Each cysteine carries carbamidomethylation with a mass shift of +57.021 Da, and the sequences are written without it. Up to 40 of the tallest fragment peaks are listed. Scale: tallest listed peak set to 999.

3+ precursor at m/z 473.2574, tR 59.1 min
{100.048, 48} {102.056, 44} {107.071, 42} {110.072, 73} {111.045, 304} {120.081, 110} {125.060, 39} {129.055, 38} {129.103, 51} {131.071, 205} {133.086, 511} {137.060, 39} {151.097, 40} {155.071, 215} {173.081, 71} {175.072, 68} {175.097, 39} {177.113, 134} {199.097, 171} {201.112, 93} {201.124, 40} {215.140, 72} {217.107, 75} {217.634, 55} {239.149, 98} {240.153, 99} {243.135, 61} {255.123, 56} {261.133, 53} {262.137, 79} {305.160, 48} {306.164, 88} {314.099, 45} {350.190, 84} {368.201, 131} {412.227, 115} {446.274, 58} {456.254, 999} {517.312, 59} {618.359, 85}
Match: DSEIELLTAGK(gg)K 65% or DSEIELLTAGKK(gg) 25%
Protein: Midasin (MDN1, Q9NU22)
Protein's organism: Homo sapiens
Neutral mass: 1416.750 Da
Ion assignments (top candidate): imm. E = 102.056; y1-H2O = 129.103; a2 = 175.072; b3-H2O = 314.099; y3 = 446.274; y4 = 517.312; y5 = 618.359

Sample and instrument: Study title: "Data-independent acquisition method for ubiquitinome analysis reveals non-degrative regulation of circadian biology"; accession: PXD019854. organism=Homo sapiens. The study develops a data-independent acquisition workflow for antibody-enriched diGly (ubiquitin remnant) peptides and applies it to TNF signaling and the circadian ubiquitinome in human cell lines. Recorded for this sample: strain: U2OS; material: cells; treatment: MG132 (proteasome inhibitor); dose: 10 µM; time: 4 h; medium: DMEM with 10% fetal bovine serum; extract: diGly (K-ε-GG) antibody enrichment; fraction: pool P1. Proteolysis was carried out with trypsin. Fragmentation by HCD; spectra measured on Q Exactive.